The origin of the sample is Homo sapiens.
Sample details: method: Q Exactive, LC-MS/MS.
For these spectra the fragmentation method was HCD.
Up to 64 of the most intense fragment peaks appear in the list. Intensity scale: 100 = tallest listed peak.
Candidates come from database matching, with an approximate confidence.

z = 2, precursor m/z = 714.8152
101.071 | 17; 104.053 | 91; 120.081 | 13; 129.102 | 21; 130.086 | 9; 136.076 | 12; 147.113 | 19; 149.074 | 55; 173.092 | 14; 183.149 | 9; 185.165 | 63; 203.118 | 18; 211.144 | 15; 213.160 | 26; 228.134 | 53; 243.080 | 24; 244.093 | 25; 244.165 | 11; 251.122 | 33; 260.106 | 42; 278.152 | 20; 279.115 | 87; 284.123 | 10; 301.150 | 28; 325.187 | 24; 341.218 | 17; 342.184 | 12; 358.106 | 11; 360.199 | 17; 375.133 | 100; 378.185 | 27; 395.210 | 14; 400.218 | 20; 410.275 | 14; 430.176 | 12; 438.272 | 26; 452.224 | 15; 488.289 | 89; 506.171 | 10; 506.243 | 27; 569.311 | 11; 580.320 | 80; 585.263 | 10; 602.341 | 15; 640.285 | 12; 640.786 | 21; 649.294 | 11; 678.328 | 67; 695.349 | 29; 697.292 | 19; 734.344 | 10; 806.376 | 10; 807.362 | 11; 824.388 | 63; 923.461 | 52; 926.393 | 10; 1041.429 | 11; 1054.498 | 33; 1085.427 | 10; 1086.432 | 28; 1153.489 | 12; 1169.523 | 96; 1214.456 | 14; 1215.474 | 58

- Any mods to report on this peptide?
  Modifications to report: none.

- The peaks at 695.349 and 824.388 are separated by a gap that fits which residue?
  The distance between the peaks is 129.039, which fits the residue mass of glutamate (E), 129.043.

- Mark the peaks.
  imm. Q 101.071
imm. M 104.053
y1-H2O 129.102
y1-NH3 130.086
imm. Y 136.076
y1 147.113
b2-NH3 243.080
internal QD 244.093
b2 260.106
b3-NH3 358.106
b3 375.133
b4 506.171
y4 580.320
y9++ 585.263
y10-H2O++ 640.285
y10-NH3++ 640.786
y10++ 649.294
y5 695.349
y6-H2O 806.376
y6-NH3 807.362
y6 824.388
y7 923.461
y8 1054.498
y9 1169.523

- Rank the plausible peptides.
  MQDMVEDYRNK [99%]

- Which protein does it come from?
  Keratin, type II cytoskeletal 1 (KRT1, P04264), residues 259 to 269.